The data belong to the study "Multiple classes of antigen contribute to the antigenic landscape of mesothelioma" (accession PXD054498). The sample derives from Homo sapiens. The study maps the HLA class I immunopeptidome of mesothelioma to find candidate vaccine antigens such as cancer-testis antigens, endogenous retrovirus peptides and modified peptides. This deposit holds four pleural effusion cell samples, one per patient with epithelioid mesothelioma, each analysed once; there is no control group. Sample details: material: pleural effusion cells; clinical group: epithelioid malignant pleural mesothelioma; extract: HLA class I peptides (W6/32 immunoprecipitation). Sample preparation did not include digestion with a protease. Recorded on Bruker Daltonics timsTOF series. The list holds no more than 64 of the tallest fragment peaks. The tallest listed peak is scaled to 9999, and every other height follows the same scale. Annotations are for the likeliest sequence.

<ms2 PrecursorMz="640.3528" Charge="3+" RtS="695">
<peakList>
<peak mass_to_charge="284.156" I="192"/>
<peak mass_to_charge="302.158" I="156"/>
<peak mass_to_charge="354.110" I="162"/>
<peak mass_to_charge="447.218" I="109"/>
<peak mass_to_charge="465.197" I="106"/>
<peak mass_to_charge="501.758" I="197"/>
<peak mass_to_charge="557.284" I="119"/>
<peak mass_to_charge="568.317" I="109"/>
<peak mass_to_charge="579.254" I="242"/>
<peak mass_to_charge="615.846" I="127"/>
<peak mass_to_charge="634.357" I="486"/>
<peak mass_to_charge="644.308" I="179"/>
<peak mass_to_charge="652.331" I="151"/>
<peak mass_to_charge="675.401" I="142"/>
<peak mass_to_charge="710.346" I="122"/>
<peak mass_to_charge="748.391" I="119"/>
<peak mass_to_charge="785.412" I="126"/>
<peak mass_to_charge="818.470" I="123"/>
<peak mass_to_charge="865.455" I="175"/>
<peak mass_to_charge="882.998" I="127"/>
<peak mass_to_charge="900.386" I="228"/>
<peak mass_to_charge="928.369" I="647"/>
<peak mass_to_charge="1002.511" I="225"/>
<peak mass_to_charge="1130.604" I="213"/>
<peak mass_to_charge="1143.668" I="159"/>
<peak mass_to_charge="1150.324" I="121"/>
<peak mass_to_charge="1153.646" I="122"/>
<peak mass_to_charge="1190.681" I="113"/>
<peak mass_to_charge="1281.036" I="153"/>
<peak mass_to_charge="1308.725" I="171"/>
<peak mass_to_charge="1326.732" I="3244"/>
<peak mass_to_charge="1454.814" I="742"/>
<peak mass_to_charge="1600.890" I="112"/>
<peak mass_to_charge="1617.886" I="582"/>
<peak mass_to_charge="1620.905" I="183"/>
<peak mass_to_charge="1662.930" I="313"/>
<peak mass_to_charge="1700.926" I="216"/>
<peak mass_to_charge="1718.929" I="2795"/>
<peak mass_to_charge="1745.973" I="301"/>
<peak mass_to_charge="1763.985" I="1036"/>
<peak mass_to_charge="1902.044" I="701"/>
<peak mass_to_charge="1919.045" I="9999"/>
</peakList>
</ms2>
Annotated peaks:
652.331  y7
865.455  y9 +GR
1002.511  y10 +H
501.758  y10^2
1130.604  y11 +K
1326.732  y13 +PV
1454.814  y14 +K
1617.886  y15 +Y
1718.929  y16 +T
634.357  b11^2
1662.930  b16
1763.985  b17 +T
557.284  y11-17^2
1308.725  y13-18
1700.926  y16-18
284.156  b3-18
447.218  b4-18
1745.973  b17-18
1919.045  prec
675.401  internal PVKHGR
Peptide call: SITYKPVKHGRPGIGATH (prob. 99%)
PTMs: none; Formula: C86H139N27O23; Calculated mass: 1918.0537 Da; Mass error: -8.9 ppm; Bonds covered: 10 of 17; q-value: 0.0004; Protein match: Small ribosomal subunit protein uS19 (RPS15, P62841); Location: 120-137; Species: Homo sapiens; Neutral mass: 1918.037 Da; Residues whose order the peaks leave open: S1-I2, P6-V7, G10-R11, P12-A16